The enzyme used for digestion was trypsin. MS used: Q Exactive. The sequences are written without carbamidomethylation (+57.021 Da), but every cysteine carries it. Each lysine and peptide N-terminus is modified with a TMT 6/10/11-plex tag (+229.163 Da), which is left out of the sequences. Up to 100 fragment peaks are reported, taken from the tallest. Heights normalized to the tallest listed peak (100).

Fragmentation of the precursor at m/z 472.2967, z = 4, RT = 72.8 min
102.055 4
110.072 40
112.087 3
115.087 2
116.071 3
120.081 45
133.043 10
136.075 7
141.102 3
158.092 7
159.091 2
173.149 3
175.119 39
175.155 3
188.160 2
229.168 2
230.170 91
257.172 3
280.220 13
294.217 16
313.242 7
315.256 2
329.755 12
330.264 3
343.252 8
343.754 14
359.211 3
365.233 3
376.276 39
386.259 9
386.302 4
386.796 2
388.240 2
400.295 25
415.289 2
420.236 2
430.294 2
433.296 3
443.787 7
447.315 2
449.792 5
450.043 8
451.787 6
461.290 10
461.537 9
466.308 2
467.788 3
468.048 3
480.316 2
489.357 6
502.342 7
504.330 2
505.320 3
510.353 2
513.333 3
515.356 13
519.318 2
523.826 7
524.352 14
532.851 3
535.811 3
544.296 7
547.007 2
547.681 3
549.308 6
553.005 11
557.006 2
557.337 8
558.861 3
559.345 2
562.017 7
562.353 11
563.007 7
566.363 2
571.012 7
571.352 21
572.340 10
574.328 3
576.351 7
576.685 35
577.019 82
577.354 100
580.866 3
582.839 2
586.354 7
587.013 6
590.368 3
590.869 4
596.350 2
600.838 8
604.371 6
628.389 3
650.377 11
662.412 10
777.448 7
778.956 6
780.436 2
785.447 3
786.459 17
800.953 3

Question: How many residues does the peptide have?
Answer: Length: 9 residues.

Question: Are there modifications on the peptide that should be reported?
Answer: No reportable modification.

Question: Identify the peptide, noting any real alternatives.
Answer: KVLFTCFKR [0.90]

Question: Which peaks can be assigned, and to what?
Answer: R-17 immonium (112.087); F immonium (120.081); C(cam) immonium (133.043); y1-17 (158.092); y1 (175.119); cleaved tag (230.170); b1^2+ (294.217); b2^2+ (343.754); b3^2+ (400.295); y4^2+ (420.236); parent-18^4+ (467.788); parent-17^4+ (468.048); y2-17 (515.356); b5^2+ (524.352); y6^2+ (544.296); b8^3+ (571.352); y7^2+ (600.838); b6^2+ (604.371); y8^2+ (650.377); y3-17 (662.412)

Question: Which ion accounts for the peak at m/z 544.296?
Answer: At m/z 544.296 the ion is y6^2+, which denotes the last 6 residues (FTCFKR), charge 2+.

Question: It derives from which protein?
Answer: DNA topoisomerase 2-alpha (Top2a, Q01320), residues 727 to 735; the same sequence is also encoded elsewhere (other genes: 1).

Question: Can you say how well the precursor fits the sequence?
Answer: Since the calculated m/z is 472.2968, the error works out to -0.2 ppm.

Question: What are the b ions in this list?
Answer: b1, b2, b3, b5, b6 and b8.